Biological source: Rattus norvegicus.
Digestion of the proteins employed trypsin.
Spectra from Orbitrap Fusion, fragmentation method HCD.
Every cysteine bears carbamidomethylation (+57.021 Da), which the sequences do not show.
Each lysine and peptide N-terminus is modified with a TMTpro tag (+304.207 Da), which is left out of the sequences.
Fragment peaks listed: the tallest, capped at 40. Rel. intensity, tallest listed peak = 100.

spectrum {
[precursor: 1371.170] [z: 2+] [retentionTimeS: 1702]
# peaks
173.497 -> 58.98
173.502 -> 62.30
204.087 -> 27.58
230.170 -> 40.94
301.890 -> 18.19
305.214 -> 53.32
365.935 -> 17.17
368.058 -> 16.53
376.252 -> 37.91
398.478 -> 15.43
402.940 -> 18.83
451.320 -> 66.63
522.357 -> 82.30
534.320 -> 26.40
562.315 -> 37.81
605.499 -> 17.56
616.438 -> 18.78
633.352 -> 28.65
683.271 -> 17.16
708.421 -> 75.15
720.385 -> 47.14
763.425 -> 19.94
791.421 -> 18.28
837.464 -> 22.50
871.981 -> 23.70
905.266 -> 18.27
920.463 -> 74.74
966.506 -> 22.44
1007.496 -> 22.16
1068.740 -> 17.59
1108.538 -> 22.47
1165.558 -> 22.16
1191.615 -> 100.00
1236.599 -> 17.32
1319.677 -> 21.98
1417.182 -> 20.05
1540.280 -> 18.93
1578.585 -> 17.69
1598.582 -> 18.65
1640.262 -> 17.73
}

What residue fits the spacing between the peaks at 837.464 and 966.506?
That is a gap of 129.042, so it matches glutamate (E) (residue mass 129.043).

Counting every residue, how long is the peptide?
23 residues.

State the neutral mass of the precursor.
Multiplying (m/z − 1.00728) by 2 gives a neutral mass of 2740.325 Da.

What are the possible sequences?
{"AGEASAESTGAADGAPQEEGEAK": "99%"}

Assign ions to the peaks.
451.320: y1
522.357: y2
708.421: y4
837.464: y5
966.506: y6
1191.615: y8
1319.677: y10
376.252: b1
562.315: b3
633.352: b4
720.385: b5
791.421: b6
920.463: b7
1007.496: b8
1108.538: b9
1165.558: b10
1236.599: b11
534.320: a3
763.425: a6
305.214: whole tag